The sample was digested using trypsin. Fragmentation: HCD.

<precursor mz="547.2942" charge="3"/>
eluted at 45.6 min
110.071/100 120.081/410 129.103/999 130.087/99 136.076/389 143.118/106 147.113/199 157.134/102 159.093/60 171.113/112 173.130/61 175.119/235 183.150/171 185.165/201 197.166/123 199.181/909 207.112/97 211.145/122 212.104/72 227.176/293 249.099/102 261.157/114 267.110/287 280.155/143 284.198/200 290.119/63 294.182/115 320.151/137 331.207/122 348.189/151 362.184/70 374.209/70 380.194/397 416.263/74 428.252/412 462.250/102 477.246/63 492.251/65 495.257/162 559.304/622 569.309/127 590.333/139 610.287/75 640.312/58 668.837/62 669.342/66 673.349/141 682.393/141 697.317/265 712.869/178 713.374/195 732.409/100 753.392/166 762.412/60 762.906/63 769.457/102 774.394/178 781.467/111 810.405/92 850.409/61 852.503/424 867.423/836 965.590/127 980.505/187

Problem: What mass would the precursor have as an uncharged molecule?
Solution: Neutral mass: 1638.861 Da; formula: (m/z − 1.00728) × 3.

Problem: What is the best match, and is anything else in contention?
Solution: EHIPIYITNPMVGR
Match probability: 0.99

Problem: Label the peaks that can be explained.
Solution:
559.304: y5+
380.194: b3+
136.076: imm(Y)
267.110: b2+
175.119: y1+
774.394: y7+
753.392: b6+
280.155: y5++
673.349: y6+
590.333: b5+
331.207: y3+
249.099: b2-H2O+
462.250: y4+
110.071: imm(H)
374.209: int PIY
362.184: b3-H2O+
477.246: b4+

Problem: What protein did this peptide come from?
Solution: Small ribosomal subunit protein uS19c (rps19-A, P60577), residues 55 to 68; number of other genes with the same peptide: 16.

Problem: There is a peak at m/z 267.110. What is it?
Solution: The ion b2+ gives the peak at m/z 267.110; it corresponds to the first 2 residues (EH), charge 1+.

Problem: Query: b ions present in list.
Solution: b2, b3, b4, b5 and b6.